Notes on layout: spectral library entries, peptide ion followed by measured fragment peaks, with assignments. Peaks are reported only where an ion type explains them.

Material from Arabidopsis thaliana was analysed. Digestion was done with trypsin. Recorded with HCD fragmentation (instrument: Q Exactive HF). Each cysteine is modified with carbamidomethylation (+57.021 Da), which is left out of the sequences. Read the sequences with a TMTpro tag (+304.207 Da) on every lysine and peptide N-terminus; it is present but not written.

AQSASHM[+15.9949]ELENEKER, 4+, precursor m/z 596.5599
(110.072 : 100) = immonium H
(749.413 : 46) = b5+
(662.379 : 29) = b4+
(580.560 : 28) = precursor-CH4SO++++
(591.342 : 26) = b3+
(175.119 : 25) = y1+
(675.863 : 25) = y8++
(504.310 : 20) = b2+
(580.811 : 20) = precursor-CH4SO++++ M+1
(731.403 : 18) = b5-H2O+
(376.252 : 18) = b1+
(443.739 : 14) = b6++
(573.333 : 13) = b3-H2O+
(829.427 : 12) = y11-CH4SO++
(611.341 : 12) = y7++
(434.733 : 11) = b6-H2O++
(305.214 : 10) = intact tag
(225.099 : 10) = internal-SH
(490.279 : 9) = y5++
(197.104 : 7) = internal-SH-CO
(634.385 : 6) = a4+
(666.857 : 5) = y8-H2O++
(554.799 : 5) = y6++
(644.368 : 5) = b4-H2O+
(368.736 : 5) = y3++
(545.610 : 4) = y10+++
(861.428 : 4) = y11++
(102.055 : 4) = immonium E
Estimated confidence: 99%

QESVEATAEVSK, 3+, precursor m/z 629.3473
(538.351 : 100) = y2+
(748.411 : 64) = b4+
(451.318 : 52) = y1+
(649.345 : 51) = b3+
(1102.559 : 42) = b8-H2O+
(877.455 : 40) = b5+
(637.418 : 36) = y3+
(102.055 : 27) = immonium E
(631.335 : 27) = b3-H2O+
(766.460 : 23) = y4+
(562.313 : 21) = b2+
(173.092 : 21) = internal-AT
(948.492 : 18) = b6+
(201.086 : 16) = internal-EA
(284.123 : 16) = internal-EAT-H2O
(305.213 : 15) = intact tag
(730.403 : 14) = b4-H2O+
(433.266 : 13) = b1+
(155.081 : 12) = internal-AT-H2O
(183.076 : 12) = internal-EA-H2O
(229.118 : 10) = internal-VE
(302.134 : 9) = internal-EAT
(1031.532 : 8) = b7-H2O+
(145.097 : 8) = internal-AT-CO
(720.419 : 8) = a4+
(837.499 : 7) = y5+
(201.123 : 7) = internal-VE-CO
Estimated confidence: 90%

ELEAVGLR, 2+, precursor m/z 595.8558
(175.119 : 100) = y1+
(288.203 : 86) = y2+
(102.055 : 42) = immonium E
(434.257 : 38) = b1+
(305.214 : 35) = intact tag
(158.093 : 27) = y1-NH3+
(515.332 : 25) = y5+
(747.422 : 23) = b4+
(757.457 : 17) = y7+
(676.383 : 16) = b3+
(271.176 : 14) = y2-NH3+
(112.087 : 12) = immonium R-NH3
(547.342 : 10) = b2+
(406.262 : 10) = a1+
(328.198 : 9) = y3-NH3+
Estimated confidence: 99%